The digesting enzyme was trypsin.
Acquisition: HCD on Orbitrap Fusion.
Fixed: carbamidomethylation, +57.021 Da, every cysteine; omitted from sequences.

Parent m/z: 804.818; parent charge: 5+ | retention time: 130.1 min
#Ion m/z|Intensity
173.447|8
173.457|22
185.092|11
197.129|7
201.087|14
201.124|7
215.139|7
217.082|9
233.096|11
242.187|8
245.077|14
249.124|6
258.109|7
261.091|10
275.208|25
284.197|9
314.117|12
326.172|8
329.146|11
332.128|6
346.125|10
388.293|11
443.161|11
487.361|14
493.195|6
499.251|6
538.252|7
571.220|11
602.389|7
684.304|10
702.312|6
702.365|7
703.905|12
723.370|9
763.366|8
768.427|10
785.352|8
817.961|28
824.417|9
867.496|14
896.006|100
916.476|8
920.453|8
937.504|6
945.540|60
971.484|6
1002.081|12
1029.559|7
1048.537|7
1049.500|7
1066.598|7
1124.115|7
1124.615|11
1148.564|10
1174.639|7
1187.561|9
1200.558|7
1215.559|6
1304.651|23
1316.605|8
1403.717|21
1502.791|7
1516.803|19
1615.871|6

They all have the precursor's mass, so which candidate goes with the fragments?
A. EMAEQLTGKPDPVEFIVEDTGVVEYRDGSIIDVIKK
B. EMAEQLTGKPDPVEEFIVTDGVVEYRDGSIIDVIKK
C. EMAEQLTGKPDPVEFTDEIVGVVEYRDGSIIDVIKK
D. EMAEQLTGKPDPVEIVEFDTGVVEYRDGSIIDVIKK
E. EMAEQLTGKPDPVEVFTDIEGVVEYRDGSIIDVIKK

Option C. Matches (b and y ions) = 16 for A, 15 for B, 20 for C, 15 for D and 15 for E.

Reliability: 99%
Matched peaks: 275.208 [y2], 388.293 [y3], 487.361 [y4], 602.389 [y5], 703.905 [y12²⁺], 768.427 [y13²⁺], 817.961 [y14²⁺], 867.496 [y15²⁺], 896.006 [y16²⁺], 945.540 [y17²⁺], 1002.081 [y18²⁺], 1066.598 [y19²⁺], 1124.115 [y20²⁺], 1174.639 [y21²⁺], 1516.803 [y27²⁺], 261.091 [b2], 332.128 [b3], 702.312 [b6], 1200.558 [b11], 763.366 [b14²⁺], 314.117 [b3-H2O], 443.161 [b4-H2O], 571.220 [b5-H2O], 684.304 [b6-H2O], 785.352 [b7-H2O], 233.096 [a2], 197.129 [internal-PV], 201.087 [internal-AE], 201.124 [internal-SI], 215.139 [internal-LT], 217.082 [internal-TD], 242.187 [internal-IK], 245.077 [internal-DE], 249.124 [internal-FT], 258.109 [internal-EQ], 326.172 [internal-PVE], 329.146 [internal-AEQ], 346.125 [internal-TDE], 493.195 [internal-EFTD], 538.252 [internal-PDPVE], 1124.615 [y20²⁺ M+1]